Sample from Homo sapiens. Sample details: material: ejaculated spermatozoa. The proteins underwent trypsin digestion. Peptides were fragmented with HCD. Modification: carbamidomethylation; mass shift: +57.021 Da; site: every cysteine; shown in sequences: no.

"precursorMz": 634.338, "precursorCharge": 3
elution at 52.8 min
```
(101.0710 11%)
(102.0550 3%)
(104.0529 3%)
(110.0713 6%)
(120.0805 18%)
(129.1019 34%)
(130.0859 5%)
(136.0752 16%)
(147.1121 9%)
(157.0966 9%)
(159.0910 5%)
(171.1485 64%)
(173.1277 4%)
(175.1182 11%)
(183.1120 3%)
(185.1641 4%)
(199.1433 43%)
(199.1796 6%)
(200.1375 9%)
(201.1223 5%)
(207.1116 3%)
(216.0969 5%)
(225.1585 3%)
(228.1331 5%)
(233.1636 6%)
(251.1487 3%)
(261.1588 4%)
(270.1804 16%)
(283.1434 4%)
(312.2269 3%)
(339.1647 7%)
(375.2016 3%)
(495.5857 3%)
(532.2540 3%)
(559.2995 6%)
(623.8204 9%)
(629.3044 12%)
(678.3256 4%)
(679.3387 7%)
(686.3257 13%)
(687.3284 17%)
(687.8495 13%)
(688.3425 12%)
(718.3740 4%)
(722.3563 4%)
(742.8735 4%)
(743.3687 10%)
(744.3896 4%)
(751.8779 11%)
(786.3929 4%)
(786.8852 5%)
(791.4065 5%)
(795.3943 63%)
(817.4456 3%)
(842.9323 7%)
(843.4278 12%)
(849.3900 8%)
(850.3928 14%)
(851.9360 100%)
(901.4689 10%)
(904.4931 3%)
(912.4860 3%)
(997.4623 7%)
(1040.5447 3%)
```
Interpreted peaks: [(175.1182, "y1 +R"), (559.2995, "y9++"), (623.8204, "y10++ +E"), (687.8495, "y11++ +Q"), (751.8779, "y12++ +Q"), (795.3943, "y13++ +S"), (851.9360, "y14++ +L"), (901.4689, "y15++ +V"), (199.1433, "b2 +VV"), (312.2269, "b3 +L"), (744.3896, "y6-NH3"), (679.3387, "y11-NH3++"), (742.8735, "y12-H2O++"), (743.3687, "y12-NH3++"), (786.3929, "y13-H2O++"), (786.8852, "y13-NH3++"), (842.9323, "y14-H2O++"), (843.4278, "y14-NH3++"), (171.1485, "a2"), (173.1277, "internal LS-CO"), (183.1120, "internal LS-H2O"), (201.1223, "internal LS"), (216.0969, "internal SQ"), (101.0710, "immonium Q"), (102.0550, "immonium E")]
Candidate sequences:
1. VVLSQQEQEVESTLRR (probable, 90%)
Calculated monoisotopic mass: 1900.0014 Da | Precursor neutral mass: 1899.992 Da | Order taken from the database: Q8-R15